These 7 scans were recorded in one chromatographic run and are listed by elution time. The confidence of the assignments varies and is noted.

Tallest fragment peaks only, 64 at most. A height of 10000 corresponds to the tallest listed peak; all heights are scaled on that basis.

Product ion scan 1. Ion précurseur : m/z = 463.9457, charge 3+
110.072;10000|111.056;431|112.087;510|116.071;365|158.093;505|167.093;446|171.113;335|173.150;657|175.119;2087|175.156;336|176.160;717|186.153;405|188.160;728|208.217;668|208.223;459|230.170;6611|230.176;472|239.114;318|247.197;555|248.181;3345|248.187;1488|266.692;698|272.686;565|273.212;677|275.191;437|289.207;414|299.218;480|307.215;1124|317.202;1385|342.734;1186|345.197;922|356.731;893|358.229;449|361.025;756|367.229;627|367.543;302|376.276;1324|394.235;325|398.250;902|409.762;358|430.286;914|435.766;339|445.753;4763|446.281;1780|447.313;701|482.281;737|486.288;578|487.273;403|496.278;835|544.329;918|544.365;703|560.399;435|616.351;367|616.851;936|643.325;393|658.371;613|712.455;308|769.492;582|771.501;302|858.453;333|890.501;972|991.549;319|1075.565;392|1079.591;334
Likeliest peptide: (+229.16)-SINNAEK(+229.16)R - highly likely, 85%
Marked peaks: Imm-R-NH3 112.087, y1-NH3 158.093, y1 175.119, intact tag 230.170, y2²⁺ 266.692, a1 289.207, b1 317.202, b2 430.286, b3 544.329, b4 658.371, b6 858.453

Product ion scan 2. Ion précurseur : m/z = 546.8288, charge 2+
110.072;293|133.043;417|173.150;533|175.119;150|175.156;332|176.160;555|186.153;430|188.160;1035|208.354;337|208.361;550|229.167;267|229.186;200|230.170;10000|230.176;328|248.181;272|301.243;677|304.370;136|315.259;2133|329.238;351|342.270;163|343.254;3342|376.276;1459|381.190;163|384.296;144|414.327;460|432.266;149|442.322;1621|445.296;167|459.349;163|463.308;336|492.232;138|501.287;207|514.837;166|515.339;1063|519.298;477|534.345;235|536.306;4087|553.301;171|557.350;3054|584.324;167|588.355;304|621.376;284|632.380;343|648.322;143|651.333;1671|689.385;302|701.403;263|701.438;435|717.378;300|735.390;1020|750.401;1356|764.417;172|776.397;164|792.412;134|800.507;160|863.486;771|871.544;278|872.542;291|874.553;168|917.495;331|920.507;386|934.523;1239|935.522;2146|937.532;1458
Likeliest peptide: not identified

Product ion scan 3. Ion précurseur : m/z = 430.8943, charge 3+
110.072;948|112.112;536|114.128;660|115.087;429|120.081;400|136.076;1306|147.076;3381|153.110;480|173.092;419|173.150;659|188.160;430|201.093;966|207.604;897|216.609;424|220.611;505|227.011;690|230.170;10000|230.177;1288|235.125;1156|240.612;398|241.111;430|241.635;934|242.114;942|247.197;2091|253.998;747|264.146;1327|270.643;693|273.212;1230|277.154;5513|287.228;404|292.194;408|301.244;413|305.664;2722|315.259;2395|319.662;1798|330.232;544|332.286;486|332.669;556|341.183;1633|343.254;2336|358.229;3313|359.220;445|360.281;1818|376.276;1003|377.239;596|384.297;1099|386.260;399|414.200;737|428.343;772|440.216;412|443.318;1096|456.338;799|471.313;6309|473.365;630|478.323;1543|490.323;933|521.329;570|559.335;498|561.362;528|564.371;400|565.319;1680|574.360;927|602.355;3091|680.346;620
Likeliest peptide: not identified

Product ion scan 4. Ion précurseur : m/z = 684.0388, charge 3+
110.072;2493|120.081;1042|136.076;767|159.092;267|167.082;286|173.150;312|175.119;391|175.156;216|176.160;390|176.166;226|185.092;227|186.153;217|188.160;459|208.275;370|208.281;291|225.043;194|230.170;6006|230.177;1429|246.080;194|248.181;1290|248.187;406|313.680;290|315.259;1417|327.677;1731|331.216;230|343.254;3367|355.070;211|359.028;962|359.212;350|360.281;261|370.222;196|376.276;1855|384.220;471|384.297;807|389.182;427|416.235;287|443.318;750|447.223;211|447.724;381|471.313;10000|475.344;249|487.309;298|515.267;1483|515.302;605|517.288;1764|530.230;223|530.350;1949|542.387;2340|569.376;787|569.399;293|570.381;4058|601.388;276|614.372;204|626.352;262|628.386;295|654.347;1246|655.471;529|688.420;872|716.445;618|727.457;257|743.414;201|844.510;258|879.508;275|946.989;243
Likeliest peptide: no reliable match

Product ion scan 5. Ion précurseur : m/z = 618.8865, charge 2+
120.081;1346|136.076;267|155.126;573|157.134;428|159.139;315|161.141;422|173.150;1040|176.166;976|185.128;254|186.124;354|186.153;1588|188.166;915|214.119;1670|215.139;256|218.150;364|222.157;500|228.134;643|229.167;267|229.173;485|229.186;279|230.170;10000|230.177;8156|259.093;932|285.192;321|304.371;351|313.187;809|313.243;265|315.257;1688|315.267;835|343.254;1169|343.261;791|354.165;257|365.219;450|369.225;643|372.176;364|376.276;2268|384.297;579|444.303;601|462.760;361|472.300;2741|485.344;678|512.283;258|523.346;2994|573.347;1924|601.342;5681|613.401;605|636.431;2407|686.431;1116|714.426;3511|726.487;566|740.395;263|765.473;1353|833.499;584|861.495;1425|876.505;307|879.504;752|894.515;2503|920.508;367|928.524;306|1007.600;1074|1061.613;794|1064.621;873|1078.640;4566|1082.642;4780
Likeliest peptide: unknown

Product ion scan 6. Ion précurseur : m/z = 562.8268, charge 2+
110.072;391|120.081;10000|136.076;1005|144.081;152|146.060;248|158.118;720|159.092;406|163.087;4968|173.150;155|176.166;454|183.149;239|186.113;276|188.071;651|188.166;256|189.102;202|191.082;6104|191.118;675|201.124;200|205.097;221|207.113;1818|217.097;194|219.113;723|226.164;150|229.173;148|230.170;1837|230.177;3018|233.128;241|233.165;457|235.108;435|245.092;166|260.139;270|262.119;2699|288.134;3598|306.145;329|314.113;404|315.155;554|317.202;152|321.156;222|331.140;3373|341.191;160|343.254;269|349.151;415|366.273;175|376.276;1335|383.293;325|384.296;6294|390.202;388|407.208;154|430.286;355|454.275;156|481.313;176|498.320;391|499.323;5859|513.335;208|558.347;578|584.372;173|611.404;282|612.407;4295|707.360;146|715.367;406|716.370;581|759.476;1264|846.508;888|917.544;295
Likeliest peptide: no reliable match

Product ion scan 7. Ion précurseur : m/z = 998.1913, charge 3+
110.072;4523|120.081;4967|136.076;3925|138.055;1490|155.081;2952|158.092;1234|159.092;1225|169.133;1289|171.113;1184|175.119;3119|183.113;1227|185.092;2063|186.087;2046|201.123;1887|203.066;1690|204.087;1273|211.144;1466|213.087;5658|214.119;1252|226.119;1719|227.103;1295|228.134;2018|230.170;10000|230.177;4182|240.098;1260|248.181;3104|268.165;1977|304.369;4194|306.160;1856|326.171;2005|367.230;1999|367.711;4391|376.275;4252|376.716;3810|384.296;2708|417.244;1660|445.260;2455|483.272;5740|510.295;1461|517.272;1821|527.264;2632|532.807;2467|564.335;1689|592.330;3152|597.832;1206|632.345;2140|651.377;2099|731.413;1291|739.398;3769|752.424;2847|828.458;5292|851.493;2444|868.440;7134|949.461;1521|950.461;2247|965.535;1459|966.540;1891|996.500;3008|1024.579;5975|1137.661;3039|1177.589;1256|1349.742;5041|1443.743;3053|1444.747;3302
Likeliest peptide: (+229.16)-HLGNTVNVEVDAAPGLNLGVIMNEMR - highly likely, 90%
Marked peaks: Imm-H 110.072, y1-NH3 158.092, y1 175.119, APG internal 226.119, intact tag 230.170, PGL internal 268.165, y2 306.160, b1 367.230, b5-H2O²⁺ 367.711, b5²⁺ 376.716, b6-H2O²⁺ 417.244, b7²⁺ 483.272, b8²⁺ 532.807, b4 651.377, b5 752.424, b6 851.493, y8 949.461, b7 965.535, y13 1443.743, y13 iso1 1444.747

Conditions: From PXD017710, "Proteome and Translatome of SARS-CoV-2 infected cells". The sample analysed here came from Homo sapiens. Experimental condition: run type: fraction series; material: cells; fraction: 5. Digestion of the proteins employed trypsin. The fragmentation method was HCD, and the measurements were made on Q Exactive HF.